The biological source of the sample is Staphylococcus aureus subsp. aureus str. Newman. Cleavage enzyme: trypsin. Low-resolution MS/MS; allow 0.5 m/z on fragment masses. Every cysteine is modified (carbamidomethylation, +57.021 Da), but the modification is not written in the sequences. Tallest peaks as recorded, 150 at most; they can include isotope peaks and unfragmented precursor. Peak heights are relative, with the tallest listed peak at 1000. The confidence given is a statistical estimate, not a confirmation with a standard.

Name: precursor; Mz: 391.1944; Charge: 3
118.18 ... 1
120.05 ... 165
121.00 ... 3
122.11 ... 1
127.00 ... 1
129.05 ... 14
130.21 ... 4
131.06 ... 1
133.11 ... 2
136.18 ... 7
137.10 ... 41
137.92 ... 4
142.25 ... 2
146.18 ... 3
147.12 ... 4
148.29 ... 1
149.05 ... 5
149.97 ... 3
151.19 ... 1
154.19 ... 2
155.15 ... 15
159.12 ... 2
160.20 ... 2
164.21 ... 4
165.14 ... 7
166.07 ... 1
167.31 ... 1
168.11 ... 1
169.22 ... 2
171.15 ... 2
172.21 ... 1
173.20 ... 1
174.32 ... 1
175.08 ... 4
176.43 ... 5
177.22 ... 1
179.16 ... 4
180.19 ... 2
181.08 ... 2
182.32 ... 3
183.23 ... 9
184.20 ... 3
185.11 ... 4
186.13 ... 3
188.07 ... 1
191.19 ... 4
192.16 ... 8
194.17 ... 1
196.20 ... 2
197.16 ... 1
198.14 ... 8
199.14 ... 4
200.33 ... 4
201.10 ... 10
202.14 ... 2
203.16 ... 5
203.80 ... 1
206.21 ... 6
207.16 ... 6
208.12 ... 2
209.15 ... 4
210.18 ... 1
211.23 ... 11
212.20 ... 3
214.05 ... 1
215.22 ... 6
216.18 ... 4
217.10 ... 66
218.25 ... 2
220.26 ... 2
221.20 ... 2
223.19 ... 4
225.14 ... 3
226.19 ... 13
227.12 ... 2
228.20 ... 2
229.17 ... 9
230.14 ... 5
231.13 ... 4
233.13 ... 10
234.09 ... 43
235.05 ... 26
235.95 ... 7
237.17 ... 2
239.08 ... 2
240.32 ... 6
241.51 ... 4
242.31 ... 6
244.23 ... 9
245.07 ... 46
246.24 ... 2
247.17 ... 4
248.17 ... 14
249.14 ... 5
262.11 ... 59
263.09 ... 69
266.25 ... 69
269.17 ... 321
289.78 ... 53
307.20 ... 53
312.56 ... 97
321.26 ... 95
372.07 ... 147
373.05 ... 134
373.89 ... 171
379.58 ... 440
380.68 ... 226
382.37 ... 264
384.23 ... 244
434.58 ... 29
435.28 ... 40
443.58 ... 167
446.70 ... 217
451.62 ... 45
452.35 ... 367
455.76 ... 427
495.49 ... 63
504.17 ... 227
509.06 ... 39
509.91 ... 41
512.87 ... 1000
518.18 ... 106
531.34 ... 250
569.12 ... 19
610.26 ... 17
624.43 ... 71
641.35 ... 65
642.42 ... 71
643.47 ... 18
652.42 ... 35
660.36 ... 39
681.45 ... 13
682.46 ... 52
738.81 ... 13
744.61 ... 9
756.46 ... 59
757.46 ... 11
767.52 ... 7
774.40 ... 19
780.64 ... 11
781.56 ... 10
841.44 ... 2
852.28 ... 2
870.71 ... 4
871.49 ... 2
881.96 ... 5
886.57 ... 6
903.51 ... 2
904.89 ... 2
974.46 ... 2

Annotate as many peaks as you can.
| m/z | ion |
|---|---|
| 512.87 | y8^2 |
| 455.76 | y7^2 |
| 452.35 | b7^2 |
| 269.17 | y2 |
| 531.34 | y4 |
| 384.23 | y3 |
| 504.17 | y8-H2O^2 or y8-NH3^2 |
| 446.70 | y7-H2O^2 |
| 443.58 | b7-H2O^2 or b7-NH3^2 |
| 120.05 | imm(F) |
| 312.56 | b5-H2O^2 or b5-NH3^2 |
| 321.26 | b5^2 |
| 642.42 | y5-H2O |
| 266.25 | y4^2 |
| 641.35 | b5 |
| 262.11 | b2 |
| 756.46 | y6-H2O |
| 245.07 | b2-NH3 |
| 234.09 | a2 |
| 137.10 | y1-H2O |
| 660.36 | y5 |
| 643.47 | y5-H2O M+1 |
| 757.46 | y6-H2O M+1 |

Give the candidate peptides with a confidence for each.
1. FNK[Label:13C(6)15N(2)]NEFDNK[Label:13C(6)15N(2)] - 0.99